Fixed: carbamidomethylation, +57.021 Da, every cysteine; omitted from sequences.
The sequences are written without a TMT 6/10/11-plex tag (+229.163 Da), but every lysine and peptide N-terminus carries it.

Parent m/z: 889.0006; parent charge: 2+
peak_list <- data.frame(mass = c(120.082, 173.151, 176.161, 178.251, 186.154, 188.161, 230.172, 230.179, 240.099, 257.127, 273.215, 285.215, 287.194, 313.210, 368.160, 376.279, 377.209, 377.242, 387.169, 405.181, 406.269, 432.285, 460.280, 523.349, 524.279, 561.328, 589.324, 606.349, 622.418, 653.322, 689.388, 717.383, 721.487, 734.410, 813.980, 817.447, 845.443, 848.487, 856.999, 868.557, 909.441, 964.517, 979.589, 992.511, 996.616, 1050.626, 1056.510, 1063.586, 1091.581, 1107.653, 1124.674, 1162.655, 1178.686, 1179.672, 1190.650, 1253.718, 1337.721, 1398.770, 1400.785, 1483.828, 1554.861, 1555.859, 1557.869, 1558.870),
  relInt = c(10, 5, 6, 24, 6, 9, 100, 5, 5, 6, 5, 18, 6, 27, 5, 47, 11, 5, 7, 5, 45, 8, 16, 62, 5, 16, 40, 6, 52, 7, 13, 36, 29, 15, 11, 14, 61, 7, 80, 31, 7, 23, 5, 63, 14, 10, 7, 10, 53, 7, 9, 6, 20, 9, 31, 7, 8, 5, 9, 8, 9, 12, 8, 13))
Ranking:
1) M[+15.9949]FEQQFVVFK 99%
Mods: oxidation on M1; Formula: C79[13C]8H131N15[15N]2O20S; Calculated monoisotopic mass: 1775.9686 Da; Explained intensity: 67%; Bond coverage: 9 of 9; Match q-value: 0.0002; Protein's organism: Desulfitobacterium hafniense
Assignments: [(120.082, "immonium F"), (230.172, "cleaved tag"), (376.279, "y1"), (377.209, "b1"), (387.169, "internal FEQ-H2O"), (405.181, "internal FEQ"), (460.280, "b2-CH4SO"), (523.349, "y2"), (524.279, "b2"), (589.324, "b3-CH4SO"), (622.418, "y3"), (653.322, "b3"), (717.383, "b4-CH4SO"), (721.487, "y4"), (845.443, "b5-CH4SO"), (856.999, "parent-CH4SO++"), (868.557, "y5"), (909.441, "b5"), (979.589, "y6-NH3"), (992.511, "b6-CH4SO"), (996.616, "y6"), (1056.510, "b6"), (1091.581, "b7-CH4SO"), (1107.653, "y7-NH3"), (1124.674, "y7"), (1190.650, "b8-CH4SO"), (1253.718, "y8"), (1337.721, "b9-CH4SO"), (1400.785, "y9")]

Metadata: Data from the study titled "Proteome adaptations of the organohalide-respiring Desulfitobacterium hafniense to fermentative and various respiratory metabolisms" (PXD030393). The sample under study is from Desulfitobacterium hafniense DCB-2. Sample details: strain: DCB-2; material: cells; extract: OFF-Gel peptide fraction; fraction: 07. Proteolysis: trypsin. MS/MS on Orbitrap Fusion Lumos, fragmentation by HCD.